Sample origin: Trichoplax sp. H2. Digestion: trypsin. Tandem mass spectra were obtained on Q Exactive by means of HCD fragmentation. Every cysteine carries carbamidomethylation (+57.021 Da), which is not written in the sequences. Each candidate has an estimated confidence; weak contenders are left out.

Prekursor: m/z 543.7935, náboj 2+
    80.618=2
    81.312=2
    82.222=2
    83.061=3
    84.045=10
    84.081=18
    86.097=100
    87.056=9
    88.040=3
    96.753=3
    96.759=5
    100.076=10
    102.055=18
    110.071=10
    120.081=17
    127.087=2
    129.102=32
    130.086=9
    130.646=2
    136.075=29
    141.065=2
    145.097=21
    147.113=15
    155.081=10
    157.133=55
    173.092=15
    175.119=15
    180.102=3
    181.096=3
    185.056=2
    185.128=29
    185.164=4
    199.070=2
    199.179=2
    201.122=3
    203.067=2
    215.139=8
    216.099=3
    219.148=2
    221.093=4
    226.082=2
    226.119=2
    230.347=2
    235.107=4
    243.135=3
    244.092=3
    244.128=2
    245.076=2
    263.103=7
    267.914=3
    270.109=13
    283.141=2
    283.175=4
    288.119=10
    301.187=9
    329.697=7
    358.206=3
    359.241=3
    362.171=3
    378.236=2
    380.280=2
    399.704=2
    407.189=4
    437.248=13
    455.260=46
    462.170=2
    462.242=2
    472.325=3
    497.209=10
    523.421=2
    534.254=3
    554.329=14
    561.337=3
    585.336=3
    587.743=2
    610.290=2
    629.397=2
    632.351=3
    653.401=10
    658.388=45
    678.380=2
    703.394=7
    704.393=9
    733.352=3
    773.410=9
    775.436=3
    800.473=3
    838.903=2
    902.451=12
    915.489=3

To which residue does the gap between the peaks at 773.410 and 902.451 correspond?
For a gap of 129.041, the match is glutamate (E), with residue mass 129.043.

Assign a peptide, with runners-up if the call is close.
1) ALEDPSSIVR (0.98)

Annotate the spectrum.
E-H2O immonium at 84.05 | L/I immonium at 86.10 | D immonium at 88.04 | E immonium at 102.06 | a2 at 157.13 | y1 at 175.12 | b2 at 185.13 | y6++ at 329.70 | y5 at 561.34 | y6 at 658.39 | y7 at 773.41 | y8 at 902.45
Looks chimeric with: ATDFVVPGPGK, 2+, precursor 544.29. Ions: y1 at 147.11 | b2 at 173.09 | b3 at 288.12 | y3 at 301.19 | y4 at 358.21 | y5 at 455.26 | b5 at 534.25 | y6 at 554.33 | y7 at 653.40 | y9 at 915.49